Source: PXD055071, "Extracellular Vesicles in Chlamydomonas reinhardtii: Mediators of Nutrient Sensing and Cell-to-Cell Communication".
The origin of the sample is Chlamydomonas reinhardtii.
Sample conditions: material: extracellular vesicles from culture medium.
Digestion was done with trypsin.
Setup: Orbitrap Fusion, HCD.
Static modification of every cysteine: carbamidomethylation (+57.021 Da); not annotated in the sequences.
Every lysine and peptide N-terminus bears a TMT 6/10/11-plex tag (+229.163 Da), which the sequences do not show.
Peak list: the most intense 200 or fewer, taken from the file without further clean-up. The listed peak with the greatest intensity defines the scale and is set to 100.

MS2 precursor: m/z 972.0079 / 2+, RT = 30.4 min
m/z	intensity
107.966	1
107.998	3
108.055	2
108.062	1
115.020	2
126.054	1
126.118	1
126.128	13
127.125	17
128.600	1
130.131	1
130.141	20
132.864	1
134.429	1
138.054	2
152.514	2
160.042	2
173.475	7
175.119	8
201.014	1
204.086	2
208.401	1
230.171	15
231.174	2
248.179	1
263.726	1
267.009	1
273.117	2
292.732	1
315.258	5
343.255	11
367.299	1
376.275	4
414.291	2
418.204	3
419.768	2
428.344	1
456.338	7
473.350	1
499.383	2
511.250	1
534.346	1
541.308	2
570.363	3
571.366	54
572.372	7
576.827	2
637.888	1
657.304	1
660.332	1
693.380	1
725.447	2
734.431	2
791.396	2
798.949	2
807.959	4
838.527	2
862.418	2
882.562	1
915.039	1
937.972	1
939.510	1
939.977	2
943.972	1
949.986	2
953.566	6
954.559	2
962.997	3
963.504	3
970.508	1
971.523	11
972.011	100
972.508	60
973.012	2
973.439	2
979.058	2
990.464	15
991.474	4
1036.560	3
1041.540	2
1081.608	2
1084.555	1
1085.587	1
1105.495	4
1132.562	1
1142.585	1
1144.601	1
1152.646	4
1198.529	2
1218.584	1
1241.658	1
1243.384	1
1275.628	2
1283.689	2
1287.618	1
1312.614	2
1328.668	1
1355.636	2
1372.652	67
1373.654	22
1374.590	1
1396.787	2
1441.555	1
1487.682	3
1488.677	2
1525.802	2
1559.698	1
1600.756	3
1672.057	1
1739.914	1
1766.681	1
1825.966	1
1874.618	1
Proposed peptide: LLDPGLDQAMLEQDR - near certain
Mods: only the fixed ones | Molecular formula: C80[13C]4H140N21[15N]O28S | Calculated monoisotopic mass: 1942.0033 Da | Precursor error: -1.0 ppm | Explained intensity: 79% | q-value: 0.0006 | From protein: Uncharacterized protein (CHLRE_09g396438v5, A0A2K3DEL6) | Residues: 1314-1328 | Species: Chlamydomonas reinhardtii | Order taken from the database: P4-G5, Q13-D14
Ions assigned:
mz,ion
126.118,reporter
126.128,reporter
127.125,reporter
130.131,reporter
130.141,reporter
175.119,y1
230.171,tag ion
231.174,tag ion isotope
273.117,y2-17
315.258,a1
343.255,b1
418.204,y3
428.344,a2
456.338,b2
511.250,int(PGLDQ)
571.366,b3
572.372,b3 isotope
660.332,y5
725.447,b5
838.527,b6
862.418,y7
953.566,b7
962.997,p-18(2+)
963.504,p-18(2+) isotope
972.011,p(2+)
972.508,p(2+) isotope
973.012,p(2+) 2nd isotope
990.464,y8
991.474,y8 isotope
1081.608,b8
1105.495,y9
1152.646,b9
1218.584,y10
1283.689,b10
1355.636,y12-17
1372.652,y12
1373.654,y12 isotope
1396.787,b11
1487.682,y13
1488.677,y13 isotope
1525.802,b12
1600.756,y14